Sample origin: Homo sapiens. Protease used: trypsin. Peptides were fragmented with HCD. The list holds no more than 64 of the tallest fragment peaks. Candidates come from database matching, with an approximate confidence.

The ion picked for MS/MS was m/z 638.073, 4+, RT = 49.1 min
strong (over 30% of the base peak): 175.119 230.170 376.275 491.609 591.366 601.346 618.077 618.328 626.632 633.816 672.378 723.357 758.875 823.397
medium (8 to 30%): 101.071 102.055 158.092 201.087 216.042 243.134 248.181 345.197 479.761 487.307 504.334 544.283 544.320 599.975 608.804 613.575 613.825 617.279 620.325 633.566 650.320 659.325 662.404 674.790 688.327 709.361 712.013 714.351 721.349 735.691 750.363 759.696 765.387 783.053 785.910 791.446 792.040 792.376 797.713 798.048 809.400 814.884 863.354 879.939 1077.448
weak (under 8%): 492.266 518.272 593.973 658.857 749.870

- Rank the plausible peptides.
  (+229.16)-DFQY(+79.97)VDRDGK(+229.16)DQGVNVR [99%]

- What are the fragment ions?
  * 101.071 = imm Q
* 158.092 = y1-NH3
* 175.119 = y1
* 216.042 = imm Y(ph)
* 230.170 = intact tag
* 345.197 = b1
* 491.609 = y11+++
* 492.266 = b2
* 544.320 = y5
* 601.346 = y9++
* 613.575 = p-H3PO4++++
* 613.825 = p-H3PO4++++ M+1
* 617.279 = b7++
* 620.325 = b3
* 626.632 = b11+++
* 633.566 = p-H2O++++
* 633.816 = p-NH3++++
* 658.857 = y10++
* 672.378 = y6
* 674.790 = b8++
* 688.327 = b13+++
* 721.349 = b14+++
* 735.691 = y16+++
* 785.910 = y12-NH3++
* 863.354 = b4
* 1077.448 = b6

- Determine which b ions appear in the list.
  b1, b2, b3, b4, b6, b7, b8, b11, b13 and b14.

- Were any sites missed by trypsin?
  After R7 and K10; 2 in total.

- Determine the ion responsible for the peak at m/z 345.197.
  The peak at m/z 345.197 is b1: the first residue (D), charge 1+.